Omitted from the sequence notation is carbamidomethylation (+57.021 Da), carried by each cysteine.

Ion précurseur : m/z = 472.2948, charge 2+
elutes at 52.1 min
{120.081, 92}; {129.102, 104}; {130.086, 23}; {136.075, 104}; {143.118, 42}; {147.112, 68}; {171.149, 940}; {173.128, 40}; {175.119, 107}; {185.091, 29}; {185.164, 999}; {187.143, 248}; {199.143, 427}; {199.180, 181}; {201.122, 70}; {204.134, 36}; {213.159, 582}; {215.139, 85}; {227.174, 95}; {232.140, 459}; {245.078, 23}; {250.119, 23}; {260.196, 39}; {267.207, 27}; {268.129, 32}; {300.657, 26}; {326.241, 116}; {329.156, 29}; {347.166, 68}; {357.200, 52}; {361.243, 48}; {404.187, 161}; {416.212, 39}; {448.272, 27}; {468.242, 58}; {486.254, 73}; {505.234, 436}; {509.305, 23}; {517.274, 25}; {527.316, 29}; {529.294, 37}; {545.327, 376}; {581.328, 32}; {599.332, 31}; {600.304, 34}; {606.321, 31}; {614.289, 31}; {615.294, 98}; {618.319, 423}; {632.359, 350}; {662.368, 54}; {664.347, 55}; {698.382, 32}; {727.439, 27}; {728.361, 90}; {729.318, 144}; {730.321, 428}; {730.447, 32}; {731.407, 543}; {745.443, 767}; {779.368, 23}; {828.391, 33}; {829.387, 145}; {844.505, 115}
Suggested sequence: VVISPSTLK
Confidence in the match: 99%
PTMs: none | Formula: C43H78N10O13 | Bonds covered: 8 of 8 | Protein: Subtilisin-like protease SBT5.3 (AXG93_1409s1070, A0A176WHY1) | Residues: 710-718 | Species: Marchantia polymorpha | Neutral mass: 942.575 Da
Ions assigned: y1 147.112 | y2 260.196 | y3 361.243 | y4 448.272 | y5 545.327 | y6 632.359 | y7 745.443 | y8 844.505 | b2 199.143 | y1-H2O 129.102 | y1-NH3 130.086 | y5-H2O 527.316 | y7-H2O 727.439 | a2 171.149

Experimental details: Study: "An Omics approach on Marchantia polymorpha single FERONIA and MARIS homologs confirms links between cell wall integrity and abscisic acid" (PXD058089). Material from Marchantia polymorpha was analysed. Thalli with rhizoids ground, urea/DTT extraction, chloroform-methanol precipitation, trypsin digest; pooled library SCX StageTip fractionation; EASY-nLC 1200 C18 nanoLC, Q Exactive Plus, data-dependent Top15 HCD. Sample conditions: run type: fraction series; material: thallus with rhizoids; pooled conditions: Tak-1, Tak-2, Mpfer-1, Mpmri-1; extract: strong cation exchange fractionation; fraction: SCX fraction 6. Digestion of the proteins employed trypsin. Fragmentation: HCD; instrument: Q Exactive Plus.